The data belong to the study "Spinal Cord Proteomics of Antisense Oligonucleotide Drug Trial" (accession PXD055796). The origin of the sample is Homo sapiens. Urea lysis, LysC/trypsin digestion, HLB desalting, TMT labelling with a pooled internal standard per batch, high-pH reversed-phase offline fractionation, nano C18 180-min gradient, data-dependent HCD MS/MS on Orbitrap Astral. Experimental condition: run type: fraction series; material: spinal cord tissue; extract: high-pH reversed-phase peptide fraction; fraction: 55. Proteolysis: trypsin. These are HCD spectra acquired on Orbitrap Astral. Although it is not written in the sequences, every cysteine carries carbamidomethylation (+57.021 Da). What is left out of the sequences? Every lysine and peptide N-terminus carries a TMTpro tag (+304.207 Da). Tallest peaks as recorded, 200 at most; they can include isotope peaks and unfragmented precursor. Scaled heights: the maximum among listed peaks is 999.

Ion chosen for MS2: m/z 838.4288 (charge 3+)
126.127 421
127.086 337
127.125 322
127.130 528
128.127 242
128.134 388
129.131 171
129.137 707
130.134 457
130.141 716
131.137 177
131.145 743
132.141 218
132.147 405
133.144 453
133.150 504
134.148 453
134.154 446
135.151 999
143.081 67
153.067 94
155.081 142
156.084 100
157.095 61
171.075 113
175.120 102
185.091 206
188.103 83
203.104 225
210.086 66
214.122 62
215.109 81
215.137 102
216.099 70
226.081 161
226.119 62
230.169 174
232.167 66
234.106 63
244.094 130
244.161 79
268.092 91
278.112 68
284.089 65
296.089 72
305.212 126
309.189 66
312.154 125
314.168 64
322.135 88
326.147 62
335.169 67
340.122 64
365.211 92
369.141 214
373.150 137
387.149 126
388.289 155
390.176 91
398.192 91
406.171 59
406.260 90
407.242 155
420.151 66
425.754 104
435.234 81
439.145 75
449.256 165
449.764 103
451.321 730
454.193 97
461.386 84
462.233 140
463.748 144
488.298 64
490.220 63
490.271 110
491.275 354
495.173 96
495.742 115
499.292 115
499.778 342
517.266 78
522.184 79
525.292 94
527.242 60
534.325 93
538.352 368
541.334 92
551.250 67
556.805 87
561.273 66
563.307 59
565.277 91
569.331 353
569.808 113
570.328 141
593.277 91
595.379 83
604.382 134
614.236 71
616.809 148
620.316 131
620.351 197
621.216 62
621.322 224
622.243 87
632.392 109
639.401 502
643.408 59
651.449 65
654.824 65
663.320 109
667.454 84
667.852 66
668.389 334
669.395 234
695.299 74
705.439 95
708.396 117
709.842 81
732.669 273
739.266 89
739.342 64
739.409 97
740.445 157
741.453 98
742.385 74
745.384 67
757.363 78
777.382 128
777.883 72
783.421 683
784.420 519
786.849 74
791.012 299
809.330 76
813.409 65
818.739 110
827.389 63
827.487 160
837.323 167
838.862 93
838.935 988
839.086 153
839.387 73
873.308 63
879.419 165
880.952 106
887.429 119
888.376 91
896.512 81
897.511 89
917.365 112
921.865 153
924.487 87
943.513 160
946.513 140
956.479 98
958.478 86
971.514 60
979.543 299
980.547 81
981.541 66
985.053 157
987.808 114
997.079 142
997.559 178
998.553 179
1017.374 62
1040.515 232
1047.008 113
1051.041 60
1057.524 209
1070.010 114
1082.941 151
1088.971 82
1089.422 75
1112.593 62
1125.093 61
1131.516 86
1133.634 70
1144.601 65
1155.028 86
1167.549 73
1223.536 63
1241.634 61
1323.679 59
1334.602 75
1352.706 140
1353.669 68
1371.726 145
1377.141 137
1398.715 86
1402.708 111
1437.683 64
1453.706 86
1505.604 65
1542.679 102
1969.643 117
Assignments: 126.127: tag reporter, 127.125: tag reporter, 127.130: tag reporter, 128.127: tag reporter, 128.134: tag reporter, 129.131: tag reporter, 129.137: tag reporter, 130.134: tag reporter, 130.141: tag reporter, 131.137: tag reporter, 131.145: tag reporter, 132.141: tag reporter, 132.147: tag reporter, 133.144: tag reporter, 133.150: tag reporter, 134.148: tag reporter, 134.154: tag reporter, 135.151: tag reporter, 305.212: intact tag, 406.260: b1, 451.321: y1, 538.352: y2, 541.334: a2, 569.331: b2, 639.401: y3, 668.389: b3, 669.395: b3+i, 740.445: y4, 741.453: y4+i, 783.421: b4, 784.420: b4+i, 827.487: y5, 896.512: b5, 897.511: b5+i, 924.487: y6-H2O, 979.543: b6-H2O, 980.547: b6-H2O+i, 997.559: b6, 1144.601: y8, 1402.708: y10, 1453.706: b10-NH3
Best hit: TYVDLTNEETTDSTTSK
P(correct): 99%
Other possibilities: none
Formula: C94[13C]14H175N21[15N]4O42; Calculated mass: 2512.2678 Da; Precursor mass error: -1.3 ppm; Matched intensity: 44%; Bonds covered: 13 of 16; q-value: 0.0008; Protein: Tyrosyl-DNA phosphodiesterase 2 (TDP2, O95551); Location: 83-99; Observed mass: 2512.265 Da; Order not shown by the fragments: T10-D12